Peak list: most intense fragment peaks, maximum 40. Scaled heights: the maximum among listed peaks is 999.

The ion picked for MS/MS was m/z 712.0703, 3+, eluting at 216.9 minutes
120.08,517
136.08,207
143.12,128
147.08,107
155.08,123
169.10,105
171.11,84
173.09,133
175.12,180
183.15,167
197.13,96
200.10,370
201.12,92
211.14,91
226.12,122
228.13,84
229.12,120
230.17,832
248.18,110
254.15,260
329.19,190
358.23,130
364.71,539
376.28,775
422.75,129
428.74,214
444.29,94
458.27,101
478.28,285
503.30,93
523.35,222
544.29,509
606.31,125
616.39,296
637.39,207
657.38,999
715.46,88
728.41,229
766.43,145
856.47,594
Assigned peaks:
- y1 +K(tmt), 376.28
- y2 +F, 523.35
- y3 +N, 637.39
- y4 +E, 766.43
- b4, 544.29
- b5 +L, 657.38
- b6 +A, 728.41
- b7 +Q, 856.47
- internal-VA-CO, 143.12
- internal-AT-H2O, 155.08
- internal-VA, 171.11
- internal-AT, 173.09
- internal-AQ, 200.10
- internal-VE-CO, 201.12
- internal-QV, 228.13
- internal-VE, 229.12
- imm F, 120.08
- tag ion, 230.17
Plausible peptides: {"(tmt)-EGGALAQVATAAVENFK(tmt)": "secure, 99%"}
Modified residues: a TMT 6/10/11-plex tag on the N-terminus and a TMT 6/10/11-plex tag on K17
Elemental formula: C89[13C]8H158N22[15N]2O29
Calculated mass: 2133.1836 Da
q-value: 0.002
Stretches of unproven order: E1-A4, V8-V13

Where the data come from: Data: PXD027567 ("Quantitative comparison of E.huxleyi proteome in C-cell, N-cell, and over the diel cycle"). Species sampled: Emiliania huxleyi. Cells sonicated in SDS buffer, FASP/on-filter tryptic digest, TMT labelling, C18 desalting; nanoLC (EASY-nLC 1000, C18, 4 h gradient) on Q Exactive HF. Enzyme: trypsin. MS2 spectra: HCD, acquired on Q Exactive HF.